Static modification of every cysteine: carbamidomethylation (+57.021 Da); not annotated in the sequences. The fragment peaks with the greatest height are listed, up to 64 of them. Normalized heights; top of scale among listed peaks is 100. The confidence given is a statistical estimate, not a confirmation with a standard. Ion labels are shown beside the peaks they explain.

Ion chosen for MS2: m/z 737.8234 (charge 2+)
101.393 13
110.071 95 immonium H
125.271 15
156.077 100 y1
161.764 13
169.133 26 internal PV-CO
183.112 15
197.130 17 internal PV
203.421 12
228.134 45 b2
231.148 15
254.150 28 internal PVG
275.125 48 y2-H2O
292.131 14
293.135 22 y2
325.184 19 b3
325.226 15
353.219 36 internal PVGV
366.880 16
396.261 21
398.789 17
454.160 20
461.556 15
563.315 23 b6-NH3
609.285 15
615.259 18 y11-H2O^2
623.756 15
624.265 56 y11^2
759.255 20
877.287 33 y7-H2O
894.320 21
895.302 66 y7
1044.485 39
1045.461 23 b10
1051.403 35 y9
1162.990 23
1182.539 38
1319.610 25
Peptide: LNPVGVPNDDHHH plus an aluminium ion in place of three protons (+23.958 Da), site not determined
Confidence in the match: strong, 90%
Protein: Cytochrome c oxidase subunit 4, mitochondrial (COX4, P04037)
Taxon: Saccharomyces cerevisiae

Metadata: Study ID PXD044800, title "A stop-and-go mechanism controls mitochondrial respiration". The biological material was derived from Saccharomyces cerevisiae. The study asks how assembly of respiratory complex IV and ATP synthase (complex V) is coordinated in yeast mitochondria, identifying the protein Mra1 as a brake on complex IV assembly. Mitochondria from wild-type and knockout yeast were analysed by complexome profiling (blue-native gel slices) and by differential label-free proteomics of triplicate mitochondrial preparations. Conditions of this sample: material: mitochondria. Peptides were produced with trypsin as the protease. Analysis was carried out on Orbitrap Exploris 480.